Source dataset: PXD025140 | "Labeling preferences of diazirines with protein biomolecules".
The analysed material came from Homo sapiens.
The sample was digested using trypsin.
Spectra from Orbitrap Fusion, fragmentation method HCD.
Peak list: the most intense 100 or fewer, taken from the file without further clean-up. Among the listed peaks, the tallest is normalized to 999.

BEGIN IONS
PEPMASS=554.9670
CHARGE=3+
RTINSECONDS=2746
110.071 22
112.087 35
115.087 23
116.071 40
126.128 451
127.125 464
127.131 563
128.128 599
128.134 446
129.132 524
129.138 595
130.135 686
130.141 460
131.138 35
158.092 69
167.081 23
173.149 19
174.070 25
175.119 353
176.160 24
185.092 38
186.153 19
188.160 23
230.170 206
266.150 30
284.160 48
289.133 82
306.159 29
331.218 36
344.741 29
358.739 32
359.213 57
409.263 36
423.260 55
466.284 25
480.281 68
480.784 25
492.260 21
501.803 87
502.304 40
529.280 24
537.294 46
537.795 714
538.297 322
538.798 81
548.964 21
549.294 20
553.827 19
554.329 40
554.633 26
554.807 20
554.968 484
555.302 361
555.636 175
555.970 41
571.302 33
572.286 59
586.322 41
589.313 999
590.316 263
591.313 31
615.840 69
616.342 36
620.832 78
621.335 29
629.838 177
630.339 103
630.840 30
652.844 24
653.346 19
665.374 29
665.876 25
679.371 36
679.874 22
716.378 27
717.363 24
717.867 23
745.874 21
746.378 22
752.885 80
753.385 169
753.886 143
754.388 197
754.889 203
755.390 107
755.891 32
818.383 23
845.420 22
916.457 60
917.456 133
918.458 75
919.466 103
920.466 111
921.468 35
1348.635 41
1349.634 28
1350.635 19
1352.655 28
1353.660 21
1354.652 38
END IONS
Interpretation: (tmt)-EK(tmt)ENDPSVMR [high, 99%]
Mods: a TMT 6/10/11-plex tag on the N-terminus and a TMT 6/10/11-plex tag on K2
Elemental formula: C64[13C]8H121N17[15N]2O23S
Monoisotopic mass: 1661.8813 Da
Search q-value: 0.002
From protein: Acetyl-CoA carboxylase 1 (ACACA, Q13085)
Taxon: Homo sapiens
Precursor neutral mass: 1661.879 Da
Specificity: one end was not made by the enzyme
Order taken from the database: none
Assigned peaks: [(112.09, "Imm-R-NH3"), (126.13, "reporter ion"), (127.13, "reporter ion"), (127.13, "reporter ion"), (128.13, "reporter ion"), (128.13, "reporter ion"), (129.13, "reporter ion"), (129.14, "reporter ion"), (130.14, "reporter ion"), (130.14, "reporter ion"), (131.14, "reporter ion"), (158.09, "y1-NH3"), (167.08, "internal PS-H2O"), (175.12, "y1"), (185.09, "internal PS"), (230.17, "intact tag"), (266.15, "internal PSV-H2O"), (284.16, "internal PSV"), (289.13, "y2-NH3"), (306.16, "y2"), (331.22, "a1"), (358.74, "b2²⁺"), (359.21, "b1"), (423.26, "b3²⁺"), (480.28, "b4²⁺"), (480.78, "b4²⁺ iso1"), (492.26, "y4"), (529.28, "b5-NH3²⁺"), (537.80, "b5²⁺"), (538.30, "b5²⁺ iso1"), (538.80, "b5²⁺ iso2"), (548.96, "parent-H2O³⁺"), (549.29, "parent-H2O³⁺ iso1"), (554.97, "parent³⁺"), (555.30, "parent³⁺ iso1"), (555.64, "parent³⁺ iso2"), (555.97, "parent³⁺ iso3"), (571.30, "y5-H2O"), (572.29, "y5-NH3"), (586.32, "b6²⁺"), (589.31, "y5"), (590.32, "y5 iso1"), (591.31, "y5 iso2"), (620.83, "b7-H2O²⁺"), (621.34, "b7-H2O²⁺ iso1"), (629.84, "b7²⁺"), (630.34, "b7²⁺ iso1"), (630.84, "b7²⁺ iso2"), (652.84, "y9²⁺"), (653.35, "y9²⁺ iso1"), (679.37, "b8²⁺"), (679.87, "b8²⁺ iso1"), (716.38, "internal K(tmt)END"), (818.38, "y7")]